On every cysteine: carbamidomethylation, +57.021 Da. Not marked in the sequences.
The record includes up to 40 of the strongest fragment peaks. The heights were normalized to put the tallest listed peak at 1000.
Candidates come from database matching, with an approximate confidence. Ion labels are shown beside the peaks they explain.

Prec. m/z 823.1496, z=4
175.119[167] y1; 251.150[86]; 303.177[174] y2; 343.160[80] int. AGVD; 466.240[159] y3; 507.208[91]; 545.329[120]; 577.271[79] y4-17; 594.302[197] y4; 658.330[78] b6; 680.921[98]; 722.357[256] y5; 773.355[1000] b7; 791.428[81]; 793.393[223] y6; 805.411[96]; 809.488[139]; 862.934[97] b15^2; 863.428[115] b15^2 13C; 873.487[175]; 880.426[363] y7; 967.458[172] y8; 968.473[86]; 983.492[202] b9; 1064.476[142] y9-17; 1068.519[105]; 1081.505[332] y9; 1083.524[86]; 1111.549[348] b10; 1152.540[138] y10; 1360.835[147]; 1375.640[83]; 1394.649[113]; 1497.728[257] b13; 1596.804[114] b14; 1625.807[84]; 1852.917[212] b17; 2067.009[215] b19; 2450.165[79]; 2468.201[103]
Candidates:
1) RQSGQTDPLQKEEVQAGVDAANSSAQQYQR | 99%
Mods: none | Elemental formula: C134H217N45O52 | Theoretical neutral mass: 3288.5719 Da | Error: -0.8 ppm | Intensity explained: 74% | Cleavages seen: 19 of 29 | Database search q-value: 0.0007 | Neutral mass: 3288.569 Da

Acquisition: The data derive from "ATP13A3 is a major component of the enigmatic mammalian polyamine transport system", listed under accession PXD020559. The specimen is from Cricetulus griseus. Conditions of this sample: strain: CHO cells; material: cells; extract: membrane fraction. Protease: trypsin. Spectra were acquired on Q Exactive HF. Fragments with a clear isotope pattern were recalculated as singly charged ions.